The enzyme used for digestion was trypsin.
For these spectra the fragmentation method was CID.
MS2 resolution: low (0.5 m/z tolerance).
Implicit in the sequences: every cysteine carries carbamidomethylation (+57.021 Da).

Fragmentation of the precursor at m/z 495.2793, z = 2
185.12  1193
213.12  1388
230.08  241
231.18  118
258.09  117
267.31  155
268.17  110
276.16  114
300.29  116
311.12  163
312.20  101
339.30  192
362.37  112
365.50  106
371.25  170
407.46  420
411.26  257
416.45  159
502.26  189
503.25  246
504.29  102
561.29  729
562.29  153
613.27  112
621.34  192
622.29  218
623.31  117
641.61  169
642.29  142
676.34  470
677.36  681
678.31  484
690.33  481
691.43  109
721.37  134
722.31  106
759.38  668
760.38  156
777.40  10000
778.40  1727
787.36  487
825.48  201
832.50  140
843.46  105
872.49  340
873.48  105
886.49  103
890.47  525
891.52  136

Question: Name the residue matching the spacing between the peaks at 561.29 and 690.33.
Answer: Between the peaks lies a gap of 129.04, matching glutamate (E), for which the residue mass is 129.04.

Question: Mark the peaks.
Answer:
y7: 777.40
y7 isotope: 778.40
b2: 213.12
a2: 185.12
y5: 561.29
y7-H2O: 759.38
y8: 890.47
y6: 690.33
y8-H2O: 872.49
b4-H2O: 411.26
b8-H2O: 825.48
y5 isotope: 562.29
y8 isotope: 891.52
y6 isotope: 691.43

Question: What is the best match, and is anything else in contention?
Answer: {"VLSETALEK": 0.99}

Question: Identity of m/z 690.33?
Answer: m/z 690.33 corresponds to y6, i.e. the last 6 residues (ETALEK), charge 1+.

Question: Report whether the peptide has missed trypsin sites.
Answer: Missed cleavages: none.

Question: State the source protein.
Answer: Pyruvate dehydrogenase E1 component (B9G79_16325, A0A1Z3NC53, Bdellovibrio bacteriovorus), residues 896 to 904.